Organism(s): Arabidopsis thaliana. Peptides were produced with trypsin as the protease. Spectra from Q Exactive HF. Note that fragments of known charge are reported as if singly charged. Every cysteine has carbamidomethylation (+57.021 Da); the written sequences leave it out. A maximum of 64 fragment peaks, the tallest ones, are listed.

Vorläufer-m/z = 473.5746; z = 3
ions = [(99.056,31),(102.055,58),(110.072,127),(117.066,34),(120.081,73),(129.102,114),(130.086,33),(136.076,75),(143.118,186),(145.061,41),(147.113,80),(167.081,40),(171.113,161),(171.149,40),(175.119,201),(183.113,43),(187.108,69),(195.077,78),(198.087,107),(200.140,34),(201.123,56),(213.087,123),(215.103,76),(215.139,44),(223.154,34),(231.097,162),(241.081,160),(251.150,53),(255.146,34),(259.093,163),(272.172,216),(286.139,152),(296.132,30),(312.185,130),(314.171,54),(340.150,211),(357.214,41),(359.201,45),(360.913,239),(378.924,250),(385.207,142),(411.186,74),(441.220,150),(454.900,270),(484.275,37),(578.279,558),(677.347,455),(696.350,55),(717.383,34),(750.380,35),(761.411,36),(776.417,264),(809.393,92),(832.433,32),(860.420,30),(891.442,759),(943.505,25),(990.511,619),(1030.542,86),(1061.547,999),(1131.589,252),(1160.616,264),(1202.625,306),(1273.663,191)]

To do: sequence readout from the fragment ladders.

Neutral precursor mass: 1417.702 Da, from m/z 473.5746 at charge 3+.

y ions in order from the C-terminus, measured from water plus a proton (19.018):
y1 175.119: +156.101 = R
y3 441.220: +266.101 = a gap that fits E + H (order open)
y4 578.279: +137.059 = H
y5 677.347: +99.068 = V
y6 776.417: +99.070 = V
y7 891.442: +115.025 = D
y8 990.511: +99.069 = V
y9 1061.547: +71.036 = A
y10 1160.616: +99.069 = V
Step from the last y ion to MH+: 258.09 = maybe E + E

Combined: [gap 258.09]VAVDVVH[gap 266.101]R. These steps give only the mass of each gap.

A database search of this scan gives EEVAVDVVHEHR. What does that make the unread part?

EE accounts for the 258.09 gap (calc. 258.085).
EH accounts for the 266.101 gap (calc. 266.102).
Total: 1417.695 Da calculated, 1417.702 Da from the precursor.

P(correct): 99%
Assigned peaks: y9 = 1061.547, y7 = 891.442, y8 = 990.511, y4 = 578.279, y5 = 677.347, y6 = 776.417, y10 = 1160.616, b3-H2O = 340.150, y1 = 175.119, internal-VA-CO = 143.118, b2 = 259.093, a2 = 231.097, internal-VA = 171.113, b2-H2O = 241.081, internal-AVD = 286.139, y3 = 441.220, internal-VAVD = 385.207, Imm-H = 110.072, internal-VD = 215.103, b4-H2O = 411.186, internal-VD-CO = 187.108, a1 = 102.055, internal-VDV = 314.171